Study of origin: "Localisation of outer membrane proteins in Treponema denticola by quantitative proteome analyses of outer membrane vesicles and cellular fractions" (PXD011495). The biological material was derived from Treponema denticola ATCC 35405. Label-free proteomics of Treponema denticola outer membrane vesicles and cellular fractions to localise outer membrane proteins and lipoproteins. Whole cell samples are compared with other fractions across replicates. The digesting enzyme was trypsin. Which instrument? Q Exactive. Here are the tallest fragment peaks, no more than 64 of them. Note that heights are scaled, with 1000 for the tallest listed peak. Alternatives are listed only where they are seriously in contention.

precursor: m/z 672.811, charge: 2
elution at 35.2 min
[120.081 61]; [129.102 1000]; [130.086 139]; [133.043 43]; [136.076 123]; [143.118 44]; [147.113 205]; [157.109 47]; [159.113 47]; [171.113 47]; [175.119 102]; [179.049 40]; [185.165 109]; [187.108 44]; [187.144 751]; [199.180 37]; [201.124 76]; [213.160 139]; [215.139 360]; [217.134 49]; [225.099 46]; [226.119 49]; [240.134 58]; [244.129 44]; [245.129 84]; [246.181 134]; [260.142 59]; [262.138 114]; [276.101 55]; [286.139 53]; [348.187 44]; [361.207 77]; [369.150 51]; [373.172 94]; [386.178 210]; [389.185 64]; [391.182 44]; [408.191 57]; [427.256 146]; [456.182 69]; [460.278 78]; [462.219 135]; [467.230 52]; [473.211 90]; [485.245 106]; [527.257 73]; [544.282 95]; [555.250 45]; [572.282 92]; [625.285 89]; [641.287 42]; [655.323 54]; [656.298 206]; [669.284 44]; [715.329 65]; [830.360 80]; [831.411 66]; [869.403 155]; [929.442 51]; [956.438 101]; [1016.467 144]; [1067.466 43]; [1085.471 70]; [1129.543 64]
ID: MKESPFYAEDK, almost certain, 99%
Modifications: none
Formula: C60H89N13O20S
Calculated mass: 1343.6068 Da
Intensity explained: 37%
Protein: CRISPR-associated endonuclease Cas9 (cas9, Q73QW6)
Residues: 92-102
Taxon: Treponema denticola
Stretches of unproven order: M1-K2, P5-F6
Matched peaks: 147.113 is y1 | 262.138 is y2 | 391.182 is y3 | 462.219 is y4 | 625.285 is y5 | 869.403 is y7 | 956.438 is y8 | 1085.471 is y9 | 260.142 is b2 | 389.185 is b3 | 129.102 is y1-H2O | 130.086 is y1-NH3 | 244.129 is y2-H2O | 373.172 is y3-H2O | 1067.466 is y9-H2O | 408.191 is int(PFY) | 120.081 is imm F | 136.076 is imm Y